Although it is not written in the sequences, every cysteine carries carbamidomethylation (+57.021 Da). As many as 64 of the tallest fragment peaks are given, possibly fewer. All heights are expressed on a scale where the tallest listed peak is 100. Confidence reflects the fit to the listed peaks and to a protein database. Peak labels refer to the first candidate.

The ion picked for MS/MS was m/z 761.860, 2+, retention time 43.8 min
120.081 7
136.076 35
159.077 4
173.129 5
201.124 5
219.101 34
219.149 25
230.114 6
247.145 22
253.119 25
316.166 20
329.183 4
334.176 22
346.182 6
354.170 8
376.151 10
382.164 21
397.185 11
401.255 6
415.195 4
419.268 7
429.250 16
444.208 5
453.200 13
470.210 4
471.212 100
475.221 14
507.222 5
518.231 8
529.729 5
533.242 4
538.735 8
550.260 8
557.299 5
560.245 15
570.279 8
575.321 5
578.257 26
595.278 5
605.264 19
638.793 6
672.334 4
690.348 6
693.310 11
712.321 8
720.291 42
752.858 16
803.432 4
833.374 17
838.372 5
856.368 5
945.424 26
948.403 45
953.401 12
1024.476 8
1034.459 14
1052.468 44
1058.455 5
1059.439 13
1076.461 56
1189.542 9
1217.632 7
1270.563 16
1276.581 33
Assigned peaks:
y3 +NGR	346.182
y5 +GD	518.231
y6 +S	605.264
y7 +D	720.291
y8 +I	833.374
y9 +D	948.403
y10 +Q	1076.461
y10^2	538.735
y11 +I	1189.542
y11^2	595.278
y12 +S	1276.581
y12^2	638.793
y13^2 +F	712.321
b2 +VF	247.145
b3 +S	334.176
b5 +IQ	575.321
b6 +D	690.348
b7 +I	803.432
y10-H2O	1058.455
y10-NH3	1059.439
y10-H2O^2	529.729
b3-H2O	316.166
b4-H2O	429.250
b6-H2O	672.334
a2	219.149
precursor-H2O^2	752.858
int(SI-CO)	173.129
int(SI)	201.124
int(SIQ)	329.183
int(SIQD)	444.208
imm(F)	120.081
Rank 1: VFSIQDIDSGDNGR
Probability correct: 99%
Competing matches: none
Modified residues: none
Chemical formula: C63H99N19O25
Monoisotopic mass: 1521.7059 Da
Matched intensity: 46%
Bond coverage: 10 of 13
Protein's organism: Homo sapiens
Neutral mass: 1521.705 Da
Order not fixed by the main ion series: G10-D11, N12-R14

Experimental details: The sample comes from Homo sapiens. Fragmented using HCD.